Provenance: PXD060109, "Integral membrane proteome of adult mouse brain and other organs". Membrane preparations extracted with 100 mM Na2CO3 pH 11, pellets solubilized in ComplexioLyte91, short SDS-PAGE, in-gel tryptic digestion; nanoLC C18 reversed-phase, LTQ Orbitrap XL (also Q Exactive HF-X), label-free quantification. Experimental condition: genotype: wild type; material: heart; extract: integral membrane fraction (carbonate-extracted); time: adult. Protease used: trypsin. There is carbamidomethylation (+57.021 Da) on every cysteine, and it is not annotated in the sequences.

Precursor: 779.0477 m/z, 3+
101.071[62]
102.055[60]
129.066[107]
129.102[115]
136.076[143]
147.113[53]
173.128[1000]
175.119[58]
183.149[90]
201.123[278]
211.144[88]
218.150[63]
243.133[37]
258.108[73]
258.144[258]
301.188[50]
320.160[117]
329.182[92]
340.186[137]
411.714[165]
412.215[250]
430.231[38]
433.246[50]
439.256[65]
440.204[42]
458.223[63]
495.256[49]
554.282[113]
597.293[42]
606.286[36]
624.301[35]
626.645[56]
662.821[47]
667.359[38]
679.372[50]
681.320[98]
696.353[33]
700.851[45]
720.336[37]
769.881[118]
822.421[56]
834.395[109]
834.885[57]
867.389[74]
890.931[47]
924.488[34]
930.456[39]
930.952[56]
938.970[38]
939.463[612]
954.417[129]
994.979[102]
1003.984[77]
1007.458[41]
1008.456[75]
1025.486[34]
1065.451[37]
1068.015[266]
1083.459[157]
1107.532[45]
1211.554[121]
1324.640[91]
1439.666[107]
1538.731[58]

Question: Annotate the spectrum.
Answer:
147.113 → y1 +K
218.150 → y2 +A
495.256 → y5 +GGY
624.301 → y6 +Q[Deamidated]
681.320 → y7 +G
867.389 → y9 +GE
954.417 → y10 +S
1083.459 → y11 +E
1211.554 → y12 +K
606.286 → y12^2
1324.640 → y13 +L
662.821 → y13^2
1439.666 → y14 +D
720.336 → y14^2
1538.731 → y15 +V
834.395 → y16^2 +E
890.931 → y17^2 +L
939.463 → y18^2 +P
1003.984 → y19^2 +E
1068.015 → y21^2 +GA
201.123 → b2 +SL
258.144 → b3 +G
329.182 → b4 +A
458.223 → b5 +E
129.102 → y1-H2O
1065.451 → y11-H2O
930.456 → y18-H2O^2
930.952 → y18-NH3^2
994.979 → y19-H2O^2
173.128 → a2
301.188 → a4
430.231 → a5
101.071 → internal GA-CO
129.066 → internal GA
183.149 → internal PL-CO
211.144 → internal PL
243.133 → internal LE
258.108 → internal GAE
340.186 → internal EPL
439.256 → internal PLEV
554.282 → internal PLEVD
102.055 → immonium E
136.076 → immonium Y

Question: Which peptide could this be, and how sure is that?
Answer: SLGAEPLEVDLKESGEGQ[Deamidated]GGYAK
Chance of being right: 99%

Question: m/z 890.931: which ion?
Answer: The ion y17^2 accounts for m/z 890.931: the last 17 residues (LEVDLKESGEGQGGYAK), charge 2+.